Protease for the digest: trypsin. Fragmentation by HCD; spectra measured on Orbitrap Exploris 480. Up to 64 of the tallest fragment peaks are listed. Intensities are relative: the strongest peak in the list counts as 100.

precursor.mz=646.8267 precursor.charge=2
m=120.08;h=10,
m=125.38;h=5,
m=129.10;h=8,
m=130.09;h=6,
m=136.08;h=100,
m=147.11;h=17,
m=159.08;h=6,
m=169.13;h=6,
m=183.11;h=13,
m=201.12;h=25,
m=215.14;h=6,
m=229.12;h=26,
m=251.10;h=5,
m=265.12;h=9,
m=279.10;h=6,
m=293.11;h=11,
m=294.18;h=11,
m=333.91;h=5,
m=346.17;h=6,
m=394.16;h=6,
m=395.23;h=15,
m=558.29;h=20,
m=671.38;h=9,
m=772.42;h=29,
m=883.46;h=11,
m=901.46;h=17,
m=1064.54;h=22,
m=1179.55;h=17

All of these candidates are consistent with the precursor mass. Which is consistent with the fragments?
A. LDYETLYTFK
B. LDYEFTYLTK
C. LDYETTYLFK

Candidate A, LDYETLYTFK. The counts of b and y ions that match are 10 for A, 6 for B and 8 for C.

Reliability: high
Matched peaks: 136.08 [imm. Y] | 772.42 [y6] | 229.12 [b2] | 201.12 [a2] | 1064.54 [y8] | 558.29 [y4] | 901.46 [y7] | 147.11 [y1] | 1179.55 [y9] | 395.23 [y3] | 293.11 [int(YE)] | 883.46 [y7-H2O] | 294.18 [y2] | 120.08 [imm. F] | 671.38 [y5] | 265.12 [int(YT)] | 129.10 [y1-H2O] | 215.14 [int(TL)] | 394.16 [int(YET)] | 130.09 [y1-NH3] | 279.10 [int(DY)] | 251.10 [int(DY-CO)]